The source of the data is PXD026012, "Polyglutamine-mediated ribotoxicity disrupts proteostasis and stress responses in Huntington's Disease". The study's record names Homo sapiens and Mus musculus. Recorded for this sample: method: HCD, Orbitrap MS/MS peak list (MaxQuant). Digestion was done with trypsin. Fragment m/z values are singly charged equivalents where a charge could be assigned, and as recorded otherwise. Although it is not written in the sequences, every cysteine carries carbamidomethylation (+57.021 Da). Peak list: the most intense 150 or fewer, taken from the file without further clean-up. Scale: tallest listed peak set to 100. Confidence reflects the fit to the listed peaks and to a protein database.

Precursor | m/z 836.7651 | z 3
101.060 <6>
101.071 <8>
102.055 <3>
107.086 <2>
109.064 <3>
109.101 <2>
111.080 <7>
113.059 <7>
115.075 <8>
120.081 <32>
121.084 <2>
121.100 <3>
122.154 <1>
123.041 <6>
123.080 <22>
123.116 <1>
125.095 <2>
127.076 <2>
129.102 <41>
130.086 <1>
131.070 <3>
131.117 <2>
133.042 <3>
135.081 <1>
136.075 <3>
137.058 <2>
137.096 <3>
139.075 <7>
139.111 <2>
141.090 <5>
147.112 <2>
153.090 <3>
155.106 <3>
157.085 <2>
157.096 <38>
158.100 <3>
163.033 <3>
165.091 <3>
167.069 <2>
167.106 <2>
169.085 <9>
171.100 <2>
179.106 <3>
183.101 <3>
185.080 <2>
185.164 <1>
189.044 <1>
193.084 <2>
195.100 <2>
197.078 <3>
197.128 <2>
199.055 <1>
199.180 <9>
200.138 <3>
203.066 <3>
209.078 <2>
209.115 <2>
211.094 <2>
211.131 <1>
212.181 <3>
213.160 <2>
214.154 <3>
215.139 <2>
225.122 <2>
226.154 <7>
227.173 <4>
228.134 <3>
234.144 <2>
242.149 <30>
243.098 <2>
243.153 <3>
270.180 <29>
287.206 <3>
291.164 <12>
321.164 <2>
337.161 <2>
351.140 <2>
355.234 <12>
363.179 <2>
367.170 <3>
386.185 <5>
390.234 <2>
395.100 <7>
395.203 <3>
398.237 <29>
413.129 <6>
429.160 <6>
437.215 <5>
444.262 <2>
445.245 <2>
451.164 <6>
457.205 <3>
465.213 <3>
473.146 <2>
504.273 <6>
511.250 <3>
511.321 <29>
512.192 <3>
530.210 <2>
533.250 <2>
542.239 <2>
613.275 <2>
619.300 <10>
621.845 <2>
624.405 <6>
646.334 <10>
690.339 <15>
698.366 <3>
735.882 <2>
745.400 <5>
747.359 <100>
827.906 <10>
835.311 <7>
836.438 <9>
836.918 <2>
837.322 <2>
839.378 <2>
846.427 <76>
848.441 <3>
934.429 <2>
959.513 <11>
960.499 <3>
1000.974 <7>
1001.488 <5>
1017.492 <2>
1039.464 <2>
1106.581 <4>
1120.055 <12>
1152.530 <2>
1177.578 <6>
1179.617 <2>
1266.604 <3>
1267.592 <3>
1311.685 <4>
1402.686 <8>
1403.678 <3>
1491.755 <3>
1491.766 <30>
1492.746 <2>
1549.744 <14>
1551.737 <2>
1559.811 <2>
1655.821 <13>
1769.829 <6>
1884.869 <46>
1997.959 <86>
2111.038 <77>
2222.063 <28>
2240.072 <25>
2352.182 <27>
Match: (carb)-IIQLLDDYPKCFIVGADNVGSK (prob. 0.85)
Modified residues: carbamylation on the N-terminus
Chemical formula: C112H178N28O35S
Theoretical neutral mass: 2507.2730 Da
Matched intensity: 73%
Bond coverage: 20 of 21
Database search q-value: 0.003
Observed mass: 2507.273 Da
Ions assigned:
  101.071 Imm-Q
  109.064 y2-NH3^2
  120.081 Imm-F
  121.084 Imm-F 13C
  129.102 a1
  130.086 y1-NH3
  133.042 Imm-C(cam)
  136.075 Imm-Y
  147.112 y1
  157.096 b1
  158.100 b1 13C
  185.164 internal-IV-CO
  199.180 internal-LL-CO
  213.160 internal-IV
  214.154 internal-IQ-CO
  226.154 internal-PK
  227.173 internal-LL
  228.134 internal-VGA
  234.144 y2
  242.149 internal-IQ
  243.153 internal-IQ 13C
  270.180 b2
  291.164 y3
  337.161 y7-NH3^2
  355.234 internal-IQL
  386.185 internal-PKC
  390.234 y4
  398.237 b3
  504.273 y5
  511.321 b4
  533.250 internal-PKCF
  619.300 y6
  621.845 b10^2
  624.405 b5
  646.334 internal-PKCFI
  690.339 y7
  745.400 internal-PKCFIV
  747.359 y8
  827.906 y15^2
  846.427 y9
  934.429 y17-NH3^2
  959.513 y10
  1106.581 y11
  1120.055 y20^2
  1266.604 y12
  1402.686 b11
  1403.678 b11 13C
  1491.766 y14
  1549.744 b12
  1769.829 y16
  1884.869 y17
  1997.959 y18
  2111.038 y19
  2222.063 y20-NH3
  2352.182 y21